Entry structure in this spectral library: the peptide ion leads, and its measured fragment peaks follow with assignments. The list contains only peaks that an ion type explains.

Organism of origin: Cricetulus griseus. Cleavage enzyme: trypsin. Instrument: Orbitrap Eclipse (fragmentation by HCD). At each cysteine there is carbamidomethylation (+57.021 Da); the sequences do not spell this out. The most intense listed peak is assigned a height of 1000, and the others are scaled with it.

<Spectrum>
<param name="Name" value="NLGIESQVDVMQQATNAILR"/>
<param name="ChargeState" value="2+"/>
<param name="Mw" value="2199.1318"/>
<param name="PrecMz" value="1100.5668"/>
<Mz>175.119 200.139 228.133 285.156 288.204 300.157 370.244 398.240 401.282 472.325 527.282 586.370 597.282 614.318 687.413 725.339 742.376 758.454 824.420 841.438 886.510 956.466 1014.570 1055.547 1091.547 1128.591 1145.607 1244.671 1359.699 1458.759 1586.830 1673.857 1802.911</Mz>
<ab>197 204 465 479 136 72 78 141 117 100 135 132 89 87 200 95 83 279 105 143 365 125 432 87 83 91 924 327 1000 524 257 546 456</ab>
<label>"y1" "a2" "b2" "b3" "y2" "GIE internal" "a4" "b4" "y3" "y4" "b5" "y5" "b6-NH3" "b6" "y6" "b7-NH3" "b7" "y7" "b8-NH3" "b8" "y8" "b9" "y9" "b10" "prec-H2O++" "y10-NH3" "y10" "y11" "y12" "y13" "y14" "y15" "y16"</label>
</Spectrum>
Match confidence: almost certain

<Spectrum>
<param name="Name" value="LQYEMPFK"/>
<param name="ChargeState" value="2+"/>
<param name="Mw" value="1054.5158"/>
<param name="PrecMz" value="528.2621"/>
<Mz>120.081 129.102 130.087 136.075 147.112 242.149 277.153 405.216 522.274 534.252 651.308 762.350</Mz>
<ab>544 520 180 1000 248 111 133 120 125 78 227 131</ab>
<label>"immonium F" "y1-H2O" "y1-NH3" "immonium Y" "y1" "b2" "y2-NH3" "b3" "y4" "b4" "y5" "b6"</label>
</Spectrum>
Match confidence: highly likely

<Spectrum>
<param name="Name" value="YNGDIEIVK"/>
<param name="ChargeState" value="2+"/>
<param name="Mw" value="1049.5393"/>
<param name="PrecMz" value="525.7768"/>
<Mz>129.102 130.086 136.075 147.113 246.180 250.119 261.087 278.113 359.262 415.181 433.135 488.308 517.263 601.393 773.440 870.458 887.481</Mz>
<ab>177 90 1000 132 97 44 81 101 44 57 43 54 74 95 281 114 176</ab>
<label>"y1-H2O" "y1-NH3" "immonium Y" "y1" "y2" "a2" "b2-NH3" "b2" "y3" "GDIE internal" "b4-NH3" "y4" "prec-NH3++" "y5" "y7" "y8-NH3" "y8"</label>
</Spectrum>
Match confidence: almost certain